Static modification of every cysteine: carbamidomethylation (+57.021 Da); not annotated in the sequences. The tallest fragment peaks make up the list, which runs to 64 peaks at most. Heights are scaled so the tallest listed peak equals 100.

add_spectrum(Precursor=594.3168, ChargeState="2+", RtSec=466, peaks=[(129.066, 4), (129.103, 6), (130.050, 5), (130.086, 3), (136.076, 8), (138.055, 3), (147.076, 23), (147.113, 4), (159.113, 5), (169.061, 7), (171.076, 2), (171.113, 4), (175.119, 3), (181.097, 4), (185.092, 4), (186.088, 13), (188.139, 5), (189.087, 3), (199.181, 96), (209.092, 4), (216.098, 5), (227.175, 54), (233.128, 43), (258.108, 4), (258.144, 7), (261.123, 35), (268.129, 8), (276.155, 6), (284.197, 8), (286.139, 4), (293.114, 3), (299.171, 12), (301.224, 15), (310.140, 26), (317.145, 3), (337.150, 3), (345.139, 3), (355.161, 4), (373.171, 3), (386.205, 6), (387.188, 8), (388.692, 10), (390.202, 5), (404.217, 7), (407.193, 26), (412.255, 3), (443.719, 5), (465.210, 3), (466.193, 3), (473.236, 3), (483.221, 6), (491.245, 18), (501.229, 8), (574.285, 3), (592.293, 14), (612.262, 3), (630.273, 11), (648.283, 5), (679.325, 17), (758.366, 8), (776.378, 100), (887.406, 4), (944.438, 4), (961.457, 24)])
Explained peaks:
y1-H2O: 129.103
y1-NH3: 130.086
y1: 147.113
internal ST-H2O: 171.076
internal LG: 171.113
internal PS: 185.092
internal GQ: 186.088
internal ST: 189.087
a2: 199.181
internal SQ: 216.098
b2: 227.175
internal QE: 258.108
y2-H2O: 258.144
internal PST-H2O: 268.129
y2: 276.155
b3: 284.197
internal PST: 286.139
internal LGQ: 299.171
internal TSQ: 317.145
internal SQE: 345.139
internal PSTS: 373.171
y3-H2O: 386.205
y3-NH3: 387.188
y7++: 388.692
y3: 404.217
b4: 412.255
y8-H2O++: 443.719
y4-H2O: 473.236
y4: 491.245
internal PSTSQ: 501.229
y5-H2O: 574.285
y5: 592.293
internal PSTSQE: 630.273
y6: 679.325
y7-H2O: 758.366
y7: 776.378
y8-NH3: 887.406
y9-NH3: 944.438
y9: 961.457
Shortlist:
#1 LLGQPSTSQEK (0.99)
Modifications: none; Elemental formula: C50H86N14O19; Monoisotopic mass: 1186.6194 Da; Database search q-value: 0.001; Order not shown by the fragments: none

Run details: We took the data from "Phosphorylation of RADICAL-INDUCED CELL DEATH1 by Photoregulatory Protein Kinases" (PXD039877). The sample was obtained from Arabidopsis thaliana. Sample details: material: recombinant GST-RCD1 protein; treatment: in vitro kinase assay with GST-PPK1; extract: TiO2 phosphopeptide enrichment. Enzyme used for proteolysis: trypsin. Fragmentation was carried out by HCD, with Q Exactive HF as the instrument.